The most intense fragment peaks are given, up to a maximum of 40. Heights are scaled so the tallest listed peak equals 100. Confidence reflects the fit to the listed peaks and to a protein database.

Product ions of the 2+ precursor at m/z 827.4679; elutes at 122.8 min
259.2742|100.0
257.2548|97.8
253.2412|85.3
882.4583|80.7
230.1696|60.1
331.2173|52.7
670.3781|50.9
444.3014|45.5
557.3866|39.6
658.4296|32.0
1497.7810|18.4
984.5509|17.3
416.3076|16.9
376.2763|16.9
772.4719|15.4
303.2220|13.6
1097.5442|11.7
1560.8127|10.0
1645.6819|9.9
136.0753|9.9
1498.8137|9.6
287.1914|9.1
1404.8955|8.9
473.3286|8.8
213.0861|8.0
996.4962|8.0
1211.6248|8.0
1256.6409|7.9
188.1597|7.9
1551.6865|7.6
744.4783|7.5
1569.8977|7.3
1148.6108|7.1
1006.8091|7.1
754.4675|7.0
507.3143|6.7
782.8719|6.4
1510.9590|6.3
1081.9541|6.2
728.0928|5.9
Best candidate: [+229.1629]-TIITNPDYMK[+229.1629] 0.99
Modifications: a TMT 6/10/11-plex tag on the N-terminus and a TMT 6/10/11-plex tag on K10
Elemental formula: C69[13C]8H126N14[15N]2O21S
Calculated monoisotopic mass: 1652.9213 Da
Share of listed intensity explained: 53%
Backbone bonds with an ion: 8 of 9
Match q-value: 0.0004
Source protein: Phosphatidylinositol transfer protein N-terminal domain-containing protein (MGAL_10B017931, A0A8B6HP84)
Species: Mytilus galloprovincialis
Precursor neutral mass: 1652.921 Da
Assigned peaks: 136.0753 [Imm-Y]; 213.0861 [int. PD]; 230.1696 [whole tag]; 303.2220 [a1]; 331.2173 [b1]; 376.2763 [y1]; 416.3076 [a2]; 444.3014 [b2]; 507.3143 [y2]; 557.3866 [b3]; 658.4296 [b4]; 670.3781 [y3]; 744.4783 [a5]; 754.4675 [b5-H2O]; 772.4719 [b5]; 882.4583 [y5]; 984.5509 [b7]; 996.4962 [y6]; 1097.5442 [y7]

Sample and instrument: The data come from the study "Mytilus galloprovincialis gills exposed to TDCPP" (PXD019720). The analysed material came from Mytilus galloprovincialis. Recorded for this sample: run type: fraction series; material: gills; mixed conditions: control, solvent control (acetone) and TDCPP 10 µg/L at 7 and 28 days; extract: high pH reversed-phase peptide fraction; fraction: fraction 5. The proteins had been digested by trypsin. The experiment used LTQ Orbitrap Elite as its mass spectrometer.